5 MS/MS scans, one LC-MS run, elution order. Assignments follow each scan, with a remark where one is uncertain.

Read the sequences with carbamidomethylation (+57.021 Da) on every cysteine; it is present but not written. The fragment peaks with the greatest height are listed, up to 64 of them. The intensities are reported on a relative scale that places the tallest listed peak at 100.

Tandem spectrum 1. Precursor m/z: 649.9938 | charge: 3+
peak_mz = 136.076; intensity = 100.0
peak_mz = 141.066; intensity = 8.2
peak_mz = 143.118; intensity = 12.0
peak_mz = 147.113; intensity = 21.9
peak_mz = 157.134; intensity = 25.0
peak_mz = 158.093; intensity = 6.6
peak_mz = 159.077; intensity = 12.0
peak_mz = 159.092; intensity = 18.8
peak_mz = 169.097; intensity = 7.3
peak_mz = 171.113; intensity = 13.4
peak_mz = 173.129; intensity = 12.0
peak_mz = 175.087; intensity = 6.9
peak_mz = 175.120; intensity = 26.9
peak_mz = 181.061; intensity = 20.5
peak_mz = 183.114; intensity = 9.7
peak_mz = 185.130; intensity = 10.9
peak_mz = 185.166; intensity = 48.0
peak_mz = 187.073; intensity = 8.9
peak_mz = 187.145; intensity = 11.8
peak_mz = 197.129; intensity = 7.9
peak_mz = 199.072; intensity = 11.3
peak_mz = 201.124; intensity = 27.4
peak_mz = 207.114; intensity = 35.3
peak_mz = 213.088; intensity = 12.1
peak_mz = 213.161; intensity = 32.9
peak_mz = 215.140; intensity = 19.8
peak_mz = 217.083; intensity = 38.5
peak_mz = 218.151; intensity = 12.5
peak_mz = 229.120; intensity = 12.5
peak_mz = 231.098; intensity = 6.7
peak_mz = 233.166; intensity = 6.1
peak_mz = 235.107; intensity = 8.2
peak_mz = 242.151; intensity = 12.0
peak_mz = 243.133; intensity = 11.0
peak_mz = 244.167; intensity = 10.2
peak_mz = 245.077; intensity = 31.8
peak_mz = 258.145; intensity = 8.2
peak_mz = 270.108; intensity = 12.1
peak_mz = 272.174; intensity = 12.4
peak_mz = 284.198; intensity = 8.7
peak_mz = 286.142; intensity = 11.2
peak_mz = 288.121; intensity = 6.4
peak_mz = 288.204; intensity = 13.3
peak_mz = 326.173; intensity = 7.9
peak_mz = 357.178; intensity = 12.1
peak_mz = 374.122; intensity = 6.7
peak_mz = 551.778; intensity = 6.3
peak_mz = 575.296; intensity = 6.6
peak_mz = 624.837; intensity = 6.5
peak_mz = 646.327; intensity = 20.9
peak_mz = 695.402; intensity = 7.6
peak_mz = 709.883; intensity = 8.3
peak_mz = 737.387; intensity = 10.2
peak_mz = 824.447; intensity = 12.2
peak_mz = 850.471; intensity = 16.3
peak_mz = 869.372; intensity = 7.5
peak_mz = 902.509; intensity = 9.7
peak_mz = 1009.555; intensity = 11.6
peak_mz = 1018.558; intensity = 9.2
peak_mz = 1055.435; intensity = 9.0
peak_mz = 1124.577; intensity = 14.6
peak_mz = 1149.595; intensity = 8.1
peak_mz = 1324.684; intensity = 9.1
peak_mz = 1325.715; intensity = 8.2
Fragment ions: 147.113 is y1+, 218.151 is y2+, 824.447 is y8+, 1018.558 is y10+, 1149.595 is y11+, 575.296 is y11++, 624.837 is y12++, 709.883 is y14++, 245.077 is b2+, 201.124 is y2-NH3+, 217.083 is a2+
Matches:
1. DEN[Deamidated]GLAVVMGHEVAHAVAK	65%
2. another sequence or form	35%

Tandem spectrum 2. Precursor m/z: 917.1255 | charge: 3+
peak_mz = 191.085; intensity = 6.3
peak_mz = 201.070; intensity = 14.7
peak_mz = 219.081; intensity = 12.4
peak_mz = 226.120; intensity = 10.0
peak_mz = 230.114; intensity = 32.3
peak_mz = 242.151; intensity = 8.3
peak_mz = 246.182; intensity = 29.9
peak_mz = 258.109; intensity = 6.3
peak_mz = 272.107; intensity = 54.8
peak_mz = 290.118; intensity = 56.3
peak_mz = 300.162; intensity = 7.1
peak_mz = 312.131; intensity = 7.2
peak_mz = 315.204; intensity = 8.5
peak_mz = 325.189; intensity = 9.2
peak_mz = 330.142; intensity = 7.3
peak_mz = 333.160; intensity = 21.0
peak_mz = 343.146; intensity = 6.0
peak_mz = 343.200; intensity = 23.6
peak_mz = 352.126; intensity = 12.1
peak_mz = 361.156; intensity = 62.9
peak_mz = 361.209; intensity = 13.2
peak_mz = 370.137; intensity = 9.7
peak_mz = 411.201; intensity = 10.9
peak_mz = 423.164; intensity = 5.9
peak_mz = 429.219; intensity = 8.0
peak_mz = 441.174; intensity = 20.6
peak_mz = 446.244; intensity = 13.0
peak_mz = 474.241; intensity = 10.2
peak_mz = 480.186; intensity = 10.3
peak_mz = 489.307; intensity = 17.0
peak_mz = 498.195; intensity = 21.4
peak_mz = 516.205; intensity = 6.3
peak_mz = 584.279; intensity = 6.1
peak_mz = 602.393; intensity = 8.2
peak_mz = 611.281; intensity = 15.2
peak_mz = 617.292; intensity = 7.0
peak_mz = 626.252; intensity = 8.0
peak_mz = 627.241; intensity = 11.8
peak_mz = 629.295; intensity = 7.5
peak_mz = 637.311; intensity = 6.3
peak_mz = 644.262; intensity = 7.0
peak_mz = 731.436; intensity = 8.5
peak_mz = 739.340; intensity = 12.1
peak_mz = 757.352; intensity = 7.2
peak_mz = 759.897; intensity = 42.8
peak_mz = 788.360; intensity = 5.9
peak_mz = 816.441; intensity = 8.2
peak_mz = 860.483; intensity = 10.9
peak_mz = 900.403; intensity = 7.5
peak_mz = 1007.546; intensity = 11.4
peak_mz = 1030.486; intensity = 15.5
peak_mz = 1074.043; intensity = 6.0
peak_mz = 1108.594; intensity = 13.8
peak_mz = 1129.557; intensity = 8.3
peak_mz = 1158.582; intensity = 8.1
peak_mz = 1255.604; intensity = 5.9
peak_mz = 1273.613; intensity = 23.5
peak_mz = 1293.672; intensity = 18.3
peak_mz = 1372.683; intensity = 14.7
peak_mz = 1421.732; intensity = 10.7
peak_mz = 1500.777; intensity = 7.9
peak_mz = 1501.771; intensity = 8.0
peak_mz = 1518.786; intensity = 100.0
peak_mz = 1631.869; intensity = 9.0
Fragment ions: 246.182 is y2+, 361.209 is y3+, 489.307 is y4+, 602.393 is y5+, 731.436 is y6+, 860.483 is y7+, 1007.546 is y8+, 1108.594 is y9+, 1293.672 is y11+, 1421.732 is y13+, 1518.786 is y14+, 759.897 is y14++, 1631.869 is y15+, 816.441 is y15++, 1074.043 is y22++, 219.081 is b2+, 290.118 is b3+, 361.156 is b4+, 474.241 is b5+, 343.200 is y3-H2O+, 1500.777 is y14-H2O+, 1501.771 is y14-NH3+, 1129.557 is y23-NH3++, 201.070 is b2-H2O+, 272.107 is b3-H2O+, 343.146 is b4-H2O+, 191.085 is a2+, 333.160 is a4+, 446.244 is a5+, 226.120 is PGA internal, 230.114 is QT internal, 242.151 is IQ internal, 258.109 is AGE internal, 330.142 is QGGS internal, 411.201 is PGAGQ internal
Matches:
1. MSAAIQGGSGAGELPGAGQTFEEIKDVK picked at isotope +1	95%

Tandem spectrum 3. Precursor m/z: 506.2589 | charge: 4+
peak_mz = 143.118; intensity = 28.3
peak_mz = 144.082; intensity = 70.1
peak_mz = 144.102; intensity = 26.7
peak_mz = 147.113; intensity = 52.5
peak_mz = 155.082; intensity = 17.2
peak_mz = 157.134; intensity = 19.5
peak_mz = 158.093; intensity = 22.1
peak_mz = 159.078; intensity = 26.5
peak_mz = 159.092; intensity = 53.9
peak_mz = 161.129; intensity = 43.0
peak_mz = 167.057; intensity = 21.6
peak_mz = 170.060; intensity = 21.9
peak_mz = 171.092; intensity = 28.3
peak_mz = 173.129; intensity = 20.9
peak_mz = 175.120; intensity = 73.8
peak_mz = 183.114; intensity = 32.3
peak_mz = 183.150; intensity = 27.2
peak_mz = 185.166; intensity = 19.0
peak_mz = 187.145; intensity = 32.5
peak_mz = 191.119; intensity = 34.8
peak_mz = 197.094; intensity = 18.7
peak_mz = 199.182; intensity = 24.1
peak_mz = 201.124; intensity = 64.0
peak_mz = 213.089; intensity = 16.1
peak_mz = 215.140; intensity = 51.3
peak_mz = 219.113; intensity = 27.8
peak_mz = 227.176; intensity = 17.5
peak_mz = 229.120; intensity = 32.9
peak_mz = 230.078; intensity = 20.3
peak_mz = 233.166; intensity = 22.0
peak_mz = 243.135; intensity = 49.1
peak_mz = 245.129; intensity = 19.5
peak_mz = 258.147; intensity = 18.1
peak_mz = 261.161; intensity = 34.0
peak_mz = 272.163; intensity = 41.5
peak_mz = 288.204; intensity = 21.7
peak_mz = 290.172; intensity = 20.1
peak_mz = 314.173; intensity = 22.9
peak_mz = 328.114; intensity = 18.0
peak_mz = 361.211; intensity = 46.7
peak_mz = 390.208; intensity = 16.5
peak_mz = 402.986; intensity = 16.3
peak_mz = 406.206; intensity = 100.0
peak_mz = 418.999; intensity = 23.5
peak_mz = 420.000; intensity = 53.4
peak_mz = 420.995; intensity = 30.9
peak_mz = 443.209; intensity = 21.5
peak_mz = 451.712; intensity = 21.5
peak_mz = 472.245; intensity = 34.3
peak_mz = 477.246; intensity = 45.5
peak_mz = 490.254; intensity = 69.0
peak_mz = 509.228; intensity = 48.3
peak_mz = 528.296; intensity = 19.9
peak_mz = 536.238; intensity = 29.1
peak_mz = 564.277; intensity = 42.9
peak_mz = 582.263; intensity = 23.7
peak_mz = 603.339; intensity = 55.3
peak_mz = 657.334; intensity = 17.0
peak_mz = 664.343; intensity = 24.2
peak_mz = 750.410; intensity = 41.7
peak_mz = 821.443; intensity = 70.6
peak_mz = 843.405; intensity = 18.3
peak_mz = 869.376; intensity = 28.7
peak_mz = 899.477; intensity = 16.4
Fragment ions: 147.113 is y1+, 290.172 is y2+, 361.211 is y3+, 490.254 is y4+, 603.339 is y5+, 750.410 is y6+, 821.443 is y7+, 528.296 is b4+, 657.334 is b5+, 451.712 is b7++, 509.228 is b8++, 272.163 is y2-H2O+, 472.245 is y4-H2O+, 191.119 is b3-H2O++, 536.238 is b9-NH3++, 314.173 is LEA internal, 390.208 is FLE internal
Matches:
1. RKNEEMNDAIAFLEAE[Methyl]K	70%
2. RKNEEMNDAIAFLEAEK[Methyl]	20%

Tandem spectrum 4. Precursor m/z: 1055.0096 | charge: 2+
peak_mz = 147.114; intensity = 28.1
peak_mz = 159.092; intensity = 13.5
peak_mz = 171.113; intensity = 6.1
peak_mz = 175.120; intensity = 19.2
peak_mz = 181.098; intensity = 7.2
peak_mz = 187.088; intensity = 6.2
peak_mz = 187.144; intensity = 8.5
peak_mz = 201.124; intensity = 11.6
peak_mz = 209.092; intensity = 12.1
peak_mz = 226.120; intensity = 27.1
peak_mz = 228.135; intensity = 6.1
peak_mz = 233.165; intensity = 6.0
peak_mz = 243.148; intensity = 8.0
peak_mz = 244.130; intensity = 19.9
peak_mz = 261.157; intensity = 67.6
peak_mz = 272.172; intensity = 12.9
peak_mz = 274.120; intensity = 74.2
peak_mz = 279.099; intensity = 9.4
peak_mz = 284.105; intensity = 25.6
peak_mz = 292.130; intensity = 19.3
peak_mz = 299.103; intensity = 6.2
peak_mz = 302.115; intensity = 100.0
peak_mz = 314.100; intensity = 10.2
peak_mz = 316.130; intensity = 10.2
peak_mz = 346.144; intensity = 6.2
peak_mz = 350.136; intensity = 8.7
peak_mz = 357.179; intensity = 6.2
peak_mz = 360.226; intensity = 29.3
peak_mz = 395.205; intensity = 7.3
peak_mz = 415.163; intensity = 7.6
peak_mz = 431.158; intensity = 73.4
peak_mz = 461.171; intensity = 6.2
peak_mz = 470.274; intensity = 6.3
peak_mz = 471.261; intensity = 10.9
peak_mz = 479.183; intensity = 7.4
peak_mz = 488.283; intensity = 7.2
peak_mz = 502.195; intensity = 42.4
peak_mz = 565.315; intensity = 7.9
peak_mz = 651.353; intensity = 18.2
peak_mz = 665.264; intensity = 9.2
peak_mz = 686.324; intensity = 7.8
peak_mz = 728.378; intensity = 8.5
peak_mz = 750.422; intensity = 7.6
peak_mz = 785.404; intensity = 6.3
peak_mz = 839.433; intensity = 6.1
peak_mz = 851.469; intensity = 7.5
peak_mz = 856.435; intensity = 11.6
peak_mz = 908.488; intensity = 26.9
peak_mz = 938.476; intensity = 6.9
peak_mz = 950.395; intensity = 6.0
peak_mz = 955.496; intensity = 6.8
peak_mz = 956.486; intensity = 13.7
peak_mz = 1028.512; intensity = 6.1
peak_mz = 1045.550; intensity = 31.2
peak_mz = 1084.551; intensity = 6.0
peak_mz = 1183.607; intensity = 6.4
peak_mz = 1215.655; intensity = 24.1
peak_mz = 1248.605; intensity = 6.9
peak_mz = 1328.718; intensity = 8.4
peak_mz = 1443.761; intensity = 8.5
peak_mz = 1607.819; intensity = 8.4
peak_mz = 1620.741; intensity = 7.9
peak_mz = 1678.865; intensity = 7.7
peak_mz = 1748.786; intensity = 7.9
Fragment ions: 147.114 is y1+, 261.157 is y2+, 360.226 is y3+, 488.283 is y4+, 651.353 is y5+, 750.422 is y6+, 851.469 is y7+, 908.488 is y8+, 1045.550 is y9+, 1215.655 is y11+, 1443.761 is y13+, 839.433 is y15++, 302.115 is b2+, 431.158 is b3+, 502.195 is b4+, 665.264 is b5+, 950.395 is b8+, 1620.741 is b14+, 1748.786 is b15+, 243.148 is y2-H2O+, 244.130 is y2-NH3+, 470.274 is y4-H2O+, 471.261 is y4-NH3+, 1028.512 is y9-NH3+, 284.105 is b2-H2O+, 274.120 is a2+, 171.113 is IG internal, 201.124 is TV internal, 228.135 is QV internal, 279.099 is YD internal, 292.130 is YQ internal, 316.130 is WE internal, 350.136 is AYD internal, 395.205 is HGTV internal, 479.183 is EAYD internal, 159.092 is immonium W
Matches:
1. DWEAYDIGLHGTVYQVNK picked at isotope +1	99%

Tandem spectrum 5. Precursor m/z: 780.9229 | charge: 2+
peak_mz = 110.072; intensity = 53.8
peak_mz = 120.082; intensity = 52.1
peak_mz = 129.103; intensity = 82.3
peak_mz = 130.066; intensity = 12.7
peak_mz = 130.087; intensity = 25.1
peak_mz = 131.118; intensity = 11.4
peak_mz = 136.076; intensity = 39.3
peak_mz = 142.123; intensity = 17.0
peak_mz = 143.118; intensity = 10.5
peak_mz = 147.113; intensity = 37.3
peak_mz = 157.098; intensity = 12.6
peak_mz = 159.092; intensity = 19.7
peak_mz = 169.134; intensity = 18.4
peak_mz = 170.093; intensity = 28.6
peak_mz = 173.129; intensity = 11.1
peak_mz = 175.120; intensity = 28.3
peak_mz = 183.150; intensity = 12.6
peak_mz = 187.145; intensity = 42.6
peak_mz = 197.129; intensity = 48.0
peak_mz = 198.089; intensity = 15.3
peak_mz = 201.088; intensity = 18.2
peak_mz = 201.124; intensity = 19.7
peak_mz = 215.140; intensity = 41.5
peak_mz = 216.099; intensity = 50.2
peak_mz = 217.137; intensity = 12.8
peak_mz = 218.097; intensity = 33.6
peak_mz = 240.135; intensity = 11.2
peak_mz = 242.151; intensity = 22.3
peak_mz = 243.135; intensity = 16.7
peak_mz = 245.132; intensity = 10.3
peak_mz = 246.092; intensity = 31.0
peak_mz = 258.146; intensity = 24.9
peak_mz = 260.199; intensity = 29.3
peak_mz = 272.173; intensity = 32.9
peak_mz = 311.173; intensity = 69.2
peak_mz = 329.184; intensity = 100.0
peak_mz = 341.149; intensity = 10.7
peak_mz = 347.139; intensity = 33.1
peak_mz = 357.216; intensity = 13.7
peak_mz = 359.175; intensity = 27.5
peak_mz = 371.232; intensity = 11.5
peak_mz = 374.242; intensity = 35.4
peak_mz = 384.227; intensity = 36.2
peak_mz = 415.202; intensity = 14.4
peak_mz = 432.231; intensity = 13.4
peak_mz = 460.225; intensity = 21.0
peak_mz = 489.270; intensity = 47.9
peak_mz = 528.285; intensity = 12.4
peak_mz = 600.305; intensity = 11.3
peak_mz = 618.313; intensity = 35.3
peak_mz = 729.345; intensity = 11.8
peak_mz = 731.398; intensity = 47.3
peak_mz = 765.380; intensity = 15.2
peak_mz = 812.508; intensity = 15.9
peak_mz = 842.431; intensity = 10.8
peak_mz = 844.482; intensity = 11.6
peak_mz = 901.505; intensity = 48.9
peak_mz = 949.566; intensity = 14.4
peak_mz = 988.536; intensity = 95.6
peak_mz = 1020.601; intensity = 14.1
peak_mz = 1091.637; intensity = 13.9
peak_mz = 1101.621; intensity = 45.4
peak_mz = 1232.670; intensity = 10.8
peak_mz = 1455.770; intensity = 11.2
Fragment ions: 147.113 is y1+, 260.199 is y2+, 374.242 is y3+, 489.270 is y4+, 618.313 is y5+, 731.398 is y6+, 844.482 is y7+, 901.505 is y8+, 988.536 is y9+, 1101.621 is y10+, 1232.670 is y11+, 215.140 is b2+, 329.184 is b3+, 460.225 is b4+, 129.103 is y1-H2O+, 130.087 is y1-NH3+, 357.216 is y3-NH3+, 600.305 is y5-H2O+, 197.129 is b2-H2O+, 311.173 is b3-H2O+, 187.145 is a2+, 432.231 is a4+, 173.129 is LS-CO internal, 198.089 is TN-H2O internal, 201.124 is LS internal, 216.099 is TN internal, 217.137 is ML-CO internal, 218.097 is NM-CO internal, 240.135 is LSG-H2O internal, 243.135 is LE internal, 245.132 is ML internal, 246.092 is NM internal, 258.146 is LSG internal, 347.139 is TNM internal, 359.175 is NML internal, 371.232 is LSGI internal
Matches:
1. LTNMLSGILEN[Deamidated]NLK	98%

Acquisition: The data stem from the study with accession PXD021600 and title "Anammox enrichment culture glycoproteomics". The study covers Candidatus Kuenenia stuttgartensis and Candidatus Brocadia sapporoensis. Sample conditions: material: enrichment culture biomass. The digesting enzyme was trypsin. Instrument = Q Exactive; fragmentation = HCD.